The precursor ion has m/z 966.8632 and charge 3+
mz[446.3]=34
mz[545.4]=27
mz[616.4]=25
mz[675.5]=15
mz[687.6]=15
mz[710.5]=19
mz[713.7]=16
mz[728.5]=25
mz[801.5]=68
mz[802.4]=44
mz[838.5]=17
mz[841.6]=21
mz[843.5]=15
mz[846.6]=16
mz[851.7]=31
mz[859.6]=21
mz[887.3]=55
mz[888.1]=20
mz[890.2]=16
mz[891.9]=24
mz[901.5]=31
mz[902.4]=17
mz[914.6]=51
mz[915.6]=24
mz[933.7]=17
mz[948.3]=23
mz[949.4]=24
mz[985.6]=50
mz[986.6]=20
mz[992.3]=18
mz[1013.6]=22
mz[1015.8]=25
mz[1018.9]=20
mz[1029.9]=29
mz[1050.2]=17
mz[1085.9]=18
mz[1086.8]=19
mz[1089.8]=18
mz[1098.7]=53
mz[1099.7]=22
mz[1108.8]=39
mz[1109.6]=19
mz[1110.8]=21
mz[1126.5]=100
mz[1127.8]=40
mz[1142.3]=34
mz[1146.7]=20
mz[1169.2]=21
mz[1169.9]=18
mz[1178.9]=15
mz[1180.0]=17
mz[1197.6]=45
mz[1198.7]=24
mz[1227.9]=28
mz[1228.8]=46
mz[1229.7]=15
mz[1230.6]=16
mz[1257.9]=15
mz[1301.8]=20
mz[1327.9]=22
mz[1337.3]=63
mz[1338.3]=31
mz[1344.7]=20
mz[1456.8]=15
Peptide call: IVDITSVIDGIAFQTNILALNAAVEAAR (confident)
Formula: C129H216N34O41; Theoretical neutral mass: 2897.5862 Da; Share of listed intensity explained: 44%; Bonds covered: 13 of 27; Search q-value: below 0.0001; Precursor neutral mass: 2897.568 Da
Peaks accounted for: 446.3 y4, 545.4 y5 +V, 616.4 y6 +A, 801.5 y8 +NA, 914.6 y9 +L, 985.6 y10 +A, 1098.7 y11 +L, 851.7 y16(2+), 887.3 y17(2+) +A, 1029.9 y20(2+) +DGI, 728.5 b7, 841.6 b8 +I, 1013.6 b10 +DG, 1197.6 b12 +IA, 1344.7 b13 +F, 901.5 b17(2+), 1142.3 b22(2+), 710.5 b7-H2O, 802.4 y8 iso1, 915.6 y9 iso1, 986.6 y10 iso1, 1099.7 y11 iso1, 1198.7 b12 iso1

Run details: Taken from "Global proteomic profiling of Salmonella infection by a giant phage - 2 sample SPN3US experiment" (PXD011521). Enzymatic digestion was performed using trypsin. Spectra were acquired on LTQ Orbitrap Velos. Expect fragment mass errors of up to 0.5 m/z.